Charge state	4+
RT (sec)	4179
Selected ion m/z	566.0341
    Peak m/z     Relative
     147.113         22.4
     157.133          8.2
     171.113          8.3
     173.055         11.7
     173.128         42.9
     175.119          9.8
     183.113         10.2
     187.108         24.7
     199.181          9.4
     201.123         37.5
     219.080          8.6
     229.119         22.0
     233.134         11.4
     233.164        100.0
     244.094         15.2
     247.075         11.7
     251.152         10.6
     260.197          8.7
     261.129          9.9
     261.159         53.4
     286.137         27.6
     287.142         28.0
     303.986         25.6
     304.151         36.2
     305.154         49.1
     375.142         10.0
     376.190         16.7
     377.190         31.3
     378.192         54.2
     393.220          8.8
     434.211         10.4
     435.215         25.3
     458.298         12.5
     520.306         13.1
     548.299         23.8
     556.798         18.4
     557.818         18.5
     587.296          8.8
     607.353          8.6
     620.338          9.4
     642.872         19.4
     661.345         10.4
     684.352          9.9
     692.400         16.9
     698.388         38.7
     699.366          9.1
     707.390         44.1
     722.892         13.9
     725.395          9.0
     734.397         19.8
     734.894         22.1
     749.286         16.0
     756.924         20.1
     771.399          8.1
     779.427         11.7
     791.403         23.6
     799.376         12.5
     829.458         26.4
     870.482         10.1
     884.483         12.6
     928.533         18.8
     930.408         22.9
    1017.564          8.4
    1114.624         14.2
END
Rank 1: MDSTANEVEAVK[+58.0055]VHSFPTLK (leaning)
Ion assignments: 147.113 [y1+]; 219.080 [a2+]; 247.075 [b2+]; 260.197 [y2+]; 458.298 [y4+]; 557.818 [y9++]; 607.353 [y10++]; 642.872 [y11++]; 692.400 [y6+]; 698.388 [y12-H2O++]; 707.390 [y12++]; 749.286 [b7+]; 756.924 [y13++]; 829.458 [y7+]; 928.533 [y8+]; 1114.624 [y9+]

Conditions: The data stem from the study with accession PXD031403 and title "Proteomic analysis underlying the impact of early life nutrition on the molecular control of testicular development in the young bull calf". Biological source: Bos taurus. Recorded for this sample: material: testes parenchyma. Enzymatic digestion was performed using trypsin. These are HCD spectra acquired on Q Exactive.